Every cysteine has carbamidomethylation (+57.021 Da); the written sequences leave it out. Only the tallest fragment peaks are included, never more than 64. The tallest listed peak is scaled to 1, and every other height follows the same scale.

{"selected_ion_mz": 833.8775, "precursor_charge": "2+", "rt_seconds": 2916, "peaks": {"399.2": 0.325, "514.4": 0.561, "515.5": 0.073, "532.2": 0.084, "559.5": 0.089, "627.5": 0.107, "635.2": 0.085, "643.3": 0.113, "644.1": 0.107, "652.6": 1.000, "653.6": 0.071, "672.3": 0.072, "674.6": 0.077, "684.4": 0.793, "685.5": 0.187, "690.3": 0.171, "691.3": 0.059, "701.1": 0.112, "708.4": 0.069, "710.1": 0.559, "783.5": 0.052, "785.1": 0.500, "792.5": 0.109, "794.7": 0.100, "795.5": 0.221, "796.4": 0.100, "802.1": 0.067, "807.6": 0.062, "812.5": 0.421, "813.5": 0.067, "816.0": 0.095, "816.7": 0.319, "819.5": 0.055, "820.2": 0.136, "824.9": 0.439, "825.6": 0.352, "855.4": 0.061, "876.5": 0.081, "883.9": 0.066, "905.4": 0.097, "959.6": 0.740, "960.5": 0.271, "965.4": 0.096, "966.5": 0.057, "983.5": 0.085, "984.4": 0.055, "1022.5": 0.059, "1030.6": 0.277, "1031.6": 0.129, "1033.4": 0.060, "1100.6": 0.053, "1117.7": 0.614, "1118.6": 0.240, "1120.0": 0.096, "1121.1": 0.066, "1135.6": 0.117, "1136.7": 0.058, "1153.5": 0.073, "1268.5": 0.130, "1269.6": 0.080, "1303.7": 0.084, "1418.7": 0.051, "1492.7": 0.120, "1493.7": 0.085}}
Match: TFDGESAFQGIDSHR (0.99)
Mods: none | Elemental formula: C71H103N21O26 | Calculated monoisotopic mass: 1665.7383 Da | Error: +1.3 ppm | Cleavages seen: 12 of 14 | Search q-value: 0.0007 | Protein's organism: Saccharomyces cerevisiae | Neutral mass: 1665.740 Da | Stretches of unproven order: G4-E5, S13-H14
What each peak is: 652.6 [y12++] | 684.4 [y6] | 959.6 [y8] | 1117.7 [y10] | 514.4 [y4] | 710.1 [y13++] | 824.9 [parent-H2O++] | 812.5 [y7] | 399.2 [y3] | 1030.6 [y9] | 960.5 [y8 M+1] | 1118.6 [y10 M+1] | 795.5 [y7-NH3] | 685.5 [y6 M+1] | 690.3 [b7-H2O] | 1268.5 [b12] | 1031.6 [y9 M+1] | 1492.7 [b14] | 1135.6 [b11-H2O] | 701.1 [y13-H2O++] | 627.5 [y5] | 796.4 [y7-NH3 M+1] | 965.4 [b9-H2O] | 559.5 [y10++] | 1493.7 [b14 M+1] | 983.5 [b9] | 532.2 [b5-H2O] | 1303.7 [y12] | 1269.6 [b12 M+1] | 515.5 [y4 M+1] | 1153.5 [b11] | 708.4 [b7] | 813.5 [y7 M+1] | 855.4 [b8] | 691.3 [b7-H2O M+1] | 1022.5 [b10-H2O] | 1136.7 [b11-H2O M+1] | 984.4 [b9 M+1] | 1100.6 [y10-NH3] | 783.5 [y14++] | 1418.7 [y13]

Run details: This one is from Saccharomyces cerevisiae. The sample: run type: fraction series; material: daughter cells; time: one synchronized cell cycle from virgin G1 cells; fraction: 4. Protease for the digest: trypsin. Instrument: LTQ Orbitrap. Fragment m/z values are accurate only to about 0.5.